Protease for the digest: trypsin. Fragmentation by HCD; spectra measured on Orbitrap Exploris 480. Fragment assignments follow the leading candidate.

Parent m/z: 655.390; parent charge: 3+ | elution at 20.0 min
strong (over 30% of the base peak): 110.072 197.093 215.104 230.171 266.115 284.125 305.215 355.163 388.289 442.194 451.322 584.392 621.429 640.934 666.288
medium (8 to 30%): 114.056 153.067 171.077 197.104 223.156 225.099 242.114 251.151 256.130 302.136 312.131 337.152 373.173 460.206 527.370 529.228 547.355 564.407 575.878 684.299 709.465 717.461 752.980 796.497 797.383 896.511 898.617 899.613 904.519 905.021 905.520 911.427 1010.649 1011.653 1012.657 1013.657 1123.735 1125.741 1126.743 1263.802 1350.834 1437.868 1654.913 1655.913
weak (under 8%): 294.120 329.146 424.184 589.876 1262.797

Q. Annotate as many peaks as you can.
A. 110.072 = imm. H | 114.056 = b1 | 197.093 = b2-H2O | 197.104 = internal-SH-CO | 215.104 = b2 | 223.156 = internal-HL-CO | 225.099 = internal-SH | 251.151 = internal-HL | 284.125 = b3-H2O | 294.120 = internal-SSH-H2O | 302.136 = b3 | 305.215 = cleaved tag | 312.131 = internal-SSH | 355.163 = b4-H2O | 373.173 = b4 | 442.194 = b5-H2O | 451.322 = y1 | 460.206 = b5 | 527.370 = y4^2 | 529.228 = b6-H2O | 547.355 = internal-NK[TMTpro] | 564.407 = y2 | 575.878 = y5-NH3^2 | 584.392 = y5^2 | 621.429 = y3 | 640.934 = y6^2 | 666.288 = b7-H2O | 684.299 = b7 | 709.465 = y7^2 | 717.461 = internal-LNK[TMTpro]G | 752.980 = y8^2 | 796.497 = y9^2 | 797.383 = b8 | 911.427 = b9

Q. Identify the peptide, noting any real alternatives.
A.
- [Acetyl]-ATSASSHLNK[TMTpro]GIK[TMTpro] (prob. 0.99)

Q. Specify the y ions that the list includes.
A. y1, y2, y3, y4, y5, y6, y7, y8 and y9.

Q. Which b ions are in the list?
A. b1, b2, b3, b4, b5, b7, b8 and b9.